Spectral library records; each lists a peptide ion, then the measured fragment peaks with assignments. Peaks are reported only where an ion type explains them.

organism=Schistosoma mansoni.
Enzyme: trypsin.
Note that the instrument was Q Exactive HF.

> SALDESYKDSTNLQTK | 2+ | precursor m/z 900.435
130.086 [17] <y1-NH3>
136.075 [8] <immonium Y>
147.112 [27] <y1>
159.076 [50] <b2>
229.117 [25] <LD internal>
230.149 [9] <y2-H2O>
245.076 [13] <DE internal>
248.160 [65] <y2>
272.160 [22] <b3>
292.164 [8] <YK internal>
314.098 [6] <DES-H2O internal>
332.107 [6] <DES internal>
358.158 [9] <LDE internal>
358.207 [30] <y3-H2O>
359.191 [31] <y3-NH3>
376.218 [20] <y3>
387.186 [28] <b4>
489.302 [21] <y4>
498.217 [10] <b5-H2O>
516.230 [8] <b5>
603.262 [7] <b6>
773.413 [10] <y7-H2O>
791.423 [47] <y7>
888.439 [16] <y8-H2O>
906.450 [99] <y8>
1009.444 [36] <b9>
1034.541 [57] <y9>
1180.577 [12] <y10-NH3>
1197.603 [31] <y10>
1284.641 [100] <y11>
1311.568 [13] <b12>
1413.681 [16] <y12>
1424.651 [12] <b13>
1528.703 [57] <y13>
Chance of being right: 0.99

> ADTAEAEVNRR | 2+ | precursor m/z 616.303
112.087 [8] <immonium R-NH3>
159.076 [3] <a2>
175.119 [33] <y1>
187.071 [10] <b2>
270.108 [13] <b3-H2O>
288.119 [18] <b3>
302.134 [6] <TAE internal>
341.146 [10] <b4-H2O>
359.155 [3] <b4>
372.709 [7] <y6 2+>
428.237 [10] <y3-NH3>
445.264 [3] <y3>
488.198 [6] <b5>
527.307 [5] <y4-NH3>
656.349 [17] <y5-NH3>
727.384 [43] <y6-NH3>
744.409 [7] <y6>
856.425 [29] <y7-NH3>
927.464 [18] <y8-NH3>
1045.535 [76] <y9>
1057.493 [5] <b10>
1231.599 [100] <parent>
Chance of being right: 0.99

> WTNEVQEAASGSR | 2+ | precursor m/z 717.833
159.091 [42] <immonium W>
175.118 [5] <y1>
216.097 [7] <TN internal>
226.082 [5] <NE-H2O internal>
244.092 [11] <NE internal>
258.108 [2] <QE internal>
260.139 [6] <a2>
270.123 [3] <b2-H2O>
288.133 [7] <b2>
319.172 [5] <y3>
325.150 [2] <NEV-H2O internal>
329.146 [2] <QEA internal>
343.161 [5] <NEV internal>
345.139 [8] <TNE internal>
384.166 [3] <b3-H2O>
385.150 [6] <b3-NH3>
389.178 [2] <y4-NH3>
402.178 [2] <b3>
406.204 [11] <y4>
444.208 [1] <TNEV internal>
477.240 [15] <y5>
503.224 [4] <a4>
513.207 [2] <b4-H2O>
514.192 [11] <b4-NH3>
531.218 [8] <b4>
548.277 [39] <y6>
613.259 [1] <b5-NH3>
659.312 [3] <y7-H2O>
677.320 [42] <y7>
787.368 [10] <y8-H2O>
788.354 [17] <y8-NH3>
805.378 [100] <y8>
886.437 [4] <y9-H2O>
904.445 [60] <y9>
1015.480 [3] <y10-H2O>
1033.487 [26] <y10>
1130.507 [13] <y11-NH3>
1147.531 [90] <y11>
1248.581 [32] <y12>
1260.554 [2] <b12>
Chance of being right: 0.99

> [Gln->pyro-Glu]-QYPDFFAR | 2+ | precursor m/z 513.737
120.081 [24] <immonium F>
136.075 [56] <immonium Y>
158.092 [12] <y1-NH3>
175.119 [16] <y1>
246.156 [20] <y2>
247.108 [33] <a2>
540.293 [100] <y4>
655.319 [80] <y5>
Chance of being right: 0.98